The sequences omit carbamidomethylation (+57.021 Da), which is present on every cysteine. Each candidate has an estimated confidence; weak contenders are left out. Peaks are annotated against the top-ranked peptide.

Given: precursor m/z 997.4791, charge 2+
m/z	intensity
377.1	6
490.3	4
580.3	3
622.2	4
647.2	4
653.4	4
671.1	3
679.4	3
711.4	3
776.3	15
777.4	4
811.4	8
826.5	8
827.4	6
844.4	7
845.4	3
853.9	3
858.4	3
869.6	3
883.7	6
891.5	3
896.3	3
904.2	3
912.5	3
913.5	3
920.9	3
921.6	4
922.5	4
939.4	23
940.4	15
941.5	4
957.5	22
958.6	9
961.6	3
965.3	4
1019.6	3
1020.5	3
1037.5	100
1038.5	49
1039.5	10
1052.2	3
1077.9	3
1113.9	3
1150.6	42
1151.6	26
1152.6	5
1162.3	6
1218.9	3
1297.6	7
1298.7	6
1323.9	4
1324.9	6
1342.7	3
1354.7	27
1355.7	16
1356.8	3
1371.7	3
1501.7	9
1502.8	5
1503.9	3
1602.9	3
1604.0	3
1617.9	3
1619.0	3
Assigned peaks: 377.1: y3+ | 490.3: y4+ | 653.4: y5+ | 811.4: y7+ | 940.4: y8+ | 1037.5: y9+ | 1150.6: y10+ | 1297.6: y11+ | 1354.7: y12+ | 1501.7: y13+ | 1602.9: y14+ | 844.4: b7+ | 957.5: b8+ | 1617.9: b14+ | 1019.6: y9-H2O+ | 622.2: b5-H2O+ | 679.4: b6-H2O+ | 826.5: b7-H2O+ | 939.4: b8-H2O+ | 845.4: b7+ M+1 | 941.5: y8+ M+1 | 958.6: b8+ M+1 | 1038.5: y9+ M+1 | 1151.6: y10+ M+1 | 1298.7: y11+ M+1 | 1355.7: y12+ M+1 | 1502.8: y13+ M+1 | 1604.0: y14+ M+1 | 1619.0: b14+ M+1
Hits:
1) VEYTFGFLPESAYLN[Deamidated]DK | high
Modified residues: deamidation on N15
Chemical formula: C94H132N18O30
Calculated monoisotopic mass: 1992.9357 Da
Precursor error: +4.0 ppm
Source protein: DUF1410 domain-containing protein (mhp447, Q600K8)
Position in protein: 538-554
Stretches of unproven order: V1-Y3, S11-A12, N15-K17

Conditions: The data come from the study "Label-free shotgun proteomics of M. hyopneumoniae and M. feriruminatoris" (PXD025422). The study covers Mesomycoplasma hyopneumoniae 232 and Mycoplasma feriruminatoris. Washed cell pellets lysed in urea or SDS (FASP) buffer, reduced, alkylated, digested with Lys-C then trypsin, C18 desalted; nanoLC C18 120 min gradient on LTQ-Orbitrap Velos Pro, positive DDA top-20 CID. Conditions of this sample: strain: 232; material: cells; medium: Hayflick medium without glucose with 0.5% sodium pyruvate; time: 48 h growth. Digestion was done with trypsin. Instrument used: LTQ Orbitrap Velos. Fragmentation used: CID. Fragment m/z values are accurate only to about 0.5.